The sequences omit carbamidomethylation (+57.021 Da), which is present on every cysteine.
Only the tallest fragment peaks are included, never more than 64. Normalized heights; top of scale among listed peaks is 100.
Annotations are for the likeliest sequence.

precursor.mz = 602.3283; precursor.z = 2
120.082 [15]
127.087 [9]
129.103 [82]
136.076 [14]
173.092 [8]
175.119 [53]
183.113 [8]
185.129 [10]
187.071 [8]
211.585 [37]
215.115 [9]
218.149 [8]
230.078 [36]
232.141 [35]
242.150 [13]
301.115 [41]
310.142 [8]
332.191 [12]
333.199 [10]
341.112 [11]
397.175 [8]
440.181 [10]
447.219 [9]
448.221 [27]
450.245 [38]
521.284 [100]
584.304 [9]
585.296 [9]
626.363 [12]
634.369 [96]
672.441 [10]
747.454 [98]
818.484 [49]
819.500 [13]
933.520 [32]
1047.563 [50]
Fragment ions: 175.12 -> y1 +R; 450.25 -> y3 +FQ; 521.28 -> y4 +A; 634.37 -> y5 +I; 747.45 -> y6 +L; 818.48 -> y7 +A; 933.52 -> y8 +D; 1047.56 -> y9 +N; 440.18 -> b5-NH3; 129.10 -> a2; 185.13 -> AL internal; 187.07 -> DA internal; 230.08 -> ND internal; 301.12 -> NDA internal; 120.08 -> immonium F
Proposed peptides:
* GVNDALIAFQR, probability 0.99
Precursor mass error: +1.1 ppm
Explained intensity: 72%
Bonds covered: 8 of 10
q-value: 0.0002

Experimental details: Taxon: Brucella abortus. The sample: strain: 104-M; material: cells. Digestion of the proteins employed trypsin. Acquired on Q Exactive.